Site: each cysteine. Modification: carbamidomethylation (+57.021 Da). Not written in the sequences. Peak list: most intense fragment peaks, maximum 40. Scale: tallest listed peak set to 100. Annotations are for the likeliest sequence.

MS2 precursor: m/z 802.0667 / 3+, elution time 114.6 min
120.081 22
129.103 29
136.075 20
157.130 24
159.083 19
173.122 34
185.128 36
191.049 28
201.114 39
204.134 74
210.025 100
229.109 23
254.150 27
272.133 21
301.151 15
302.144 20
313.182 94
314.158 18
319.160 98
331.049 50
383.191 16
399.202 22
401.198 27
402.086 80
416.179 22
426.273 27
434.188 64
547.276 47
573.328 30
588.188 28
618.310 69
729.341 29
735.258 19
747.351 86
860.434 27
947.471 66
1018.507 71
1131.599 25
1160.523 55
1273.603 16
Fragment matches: y2+ = 204.134, y3+ = 319.160, y4+ = 434.188, y5+ = 547.276, y6+ = 618.310, y7+ = 747.351, y8+ = 860.434, y9+ = 947.471, y10+ = 1018.507, y11+ = 1131.599, b2+ = 185.128, b3+ = 313.182, b4+ = 426.273, b10+ = 1160.523, b11+ = 1273.603, y1-H2O+ = 129.103, y4-H2O+ = 416.179, y6-NH3++ = 301.151, y7-H2O+ = 729.341, immonium F = 120.081
Candidates, best first:
* LAQLFDENNDLLASIEALDN[+0.9840]GK (confident)
Elemental formula: C104H166N26O39
Calculated monoisotopic mass: 2403.1806 Da
Precursor mass error: -0.9 ppm
Matched intensity: 60%
Cleavages seen: 14 of 21
Precursor neutral mass: 2403.178 Da

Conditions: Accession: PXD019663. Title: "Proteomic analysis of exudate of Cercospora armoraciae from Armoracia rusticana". This one is from Cercospora armoraciae. Digested with trypsin. The instrument was Orbitrap Fusion Lumos.